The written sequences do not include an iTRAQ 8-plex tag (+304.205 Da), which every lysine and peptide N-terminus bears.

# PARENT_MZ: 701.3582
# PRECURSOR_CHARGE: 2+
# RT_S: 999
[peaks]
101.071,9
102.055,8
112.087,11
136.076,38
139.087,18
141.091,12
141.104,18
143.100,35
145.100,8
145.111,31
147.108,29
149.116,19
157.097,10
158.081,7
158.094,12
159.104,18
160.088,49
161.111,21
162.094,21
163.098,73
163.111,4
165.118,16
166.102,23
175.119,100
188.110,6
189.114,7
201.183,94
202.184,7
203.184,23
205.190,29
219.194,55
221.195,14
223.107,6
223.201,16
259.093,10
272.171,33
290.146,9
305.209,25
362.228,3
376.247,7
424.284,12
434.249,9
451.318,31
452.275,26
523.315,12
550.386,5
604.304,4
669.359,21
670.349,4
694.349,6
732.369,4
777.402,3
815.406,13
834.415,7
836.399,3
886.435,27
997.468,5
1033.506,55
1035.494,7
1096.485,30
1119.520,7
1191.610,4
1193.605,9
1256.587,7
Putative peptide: FAM(ox)QSLNDR (prob. 0.90)
Molecular formula: C52[13C]7H96N17[15N]O19S | Calculated monoisotopic mass: 1400.7025 Da | Species: Acanthochromis polyacanthus | Order not shown by the fragments: S5-N7
Explained peaks: y(1) 175.119, y(2) 290.146, y(5) 604.304, y(6) 732.369, b(1) 452.275, b(2) 523.315, b(3) 670.349, y(1)-NH3 158.094, y(8)-CH4SO 886.435, a(1) 424.284, precursor-CH4SO 2+ 669.359, immonium Q 101.071, immonium R-NH3 112.087

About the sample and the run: Sample source (organism): Acanthochromis polyacanthus. Recorded for this sample: material: whole brain; time: juvenile, 5 weeks old; extract: protein, tryptic peptides, SCX fractionated; mixed channels: control and elevated CO2 (short-term, long-term, inter-generational) for sensitive and tolerant parental phenotypes. Enzymatic digestion was performed using trypsin. What were the spectra measured on? Q Exactive HF.